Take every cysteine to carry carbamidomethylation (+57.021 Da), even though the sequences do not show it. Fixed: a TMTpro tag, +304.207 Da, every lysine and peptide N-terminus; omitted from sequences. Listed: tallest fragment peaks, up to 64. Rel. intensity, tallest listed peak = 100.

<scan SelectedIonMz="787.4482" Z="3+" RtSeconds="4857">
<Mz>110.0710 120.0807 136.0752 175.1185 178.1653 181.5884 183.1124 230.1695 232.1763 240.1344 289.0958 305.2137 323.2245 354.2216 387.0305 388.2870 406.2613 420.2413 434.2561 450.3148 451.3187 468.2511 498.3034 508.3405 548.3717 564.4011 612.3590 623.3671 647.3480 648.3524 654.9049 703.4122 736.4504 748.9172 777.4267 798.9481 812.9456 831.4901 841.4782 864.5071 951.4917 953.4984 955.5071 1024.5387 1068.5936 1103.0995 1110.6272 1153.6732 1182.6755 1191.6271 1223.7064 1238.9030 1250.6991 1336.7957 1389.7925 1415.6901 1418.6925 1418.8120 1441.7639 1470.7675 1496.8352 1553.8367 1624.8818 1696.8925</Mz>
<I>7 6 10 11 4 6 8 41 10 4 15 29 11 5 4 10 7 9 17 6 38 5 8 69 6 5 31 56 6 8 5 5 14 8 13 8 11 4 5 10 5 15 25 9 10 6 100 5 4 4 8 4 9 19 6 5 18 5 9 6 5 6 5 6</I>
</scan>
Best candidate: EKEDLLCGAIN(deam)GK
Confidence in the match: near certain
Error: -0.5 ppm; Intensity explained: 62%; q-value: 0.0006; Species: Mus musculus; Neutral mass: 2359.323 Da
Peak identities:
mz,ion
289.0958,internal CGA
305.2137,tag ion
406.2613,a1
434.2561,b1
451.3187,y1
498.3034,b3^2
508.3405,y2
612.3590,b5^2
623.3671,y3
736.4504,y4
748.9172,b7^2
777.4267,b8^2
812.9456,b9^2
864.5071,y6
955.5071,b12^2
1024.5387,y7
1110.6272,b4
1223.7064,b5
1250.6991,y9
1336.7957,b6
1496.8352,b7
1553.8367,b8
1624.8818,b9

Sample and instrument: This sample is of Mus musculus origin. The sample: material: chondrocytes; extract: total protein (unenriched); fraction: 02. Digestion was done with trypsin. Spectra were acquired on Orbitrap Fusion Lumos.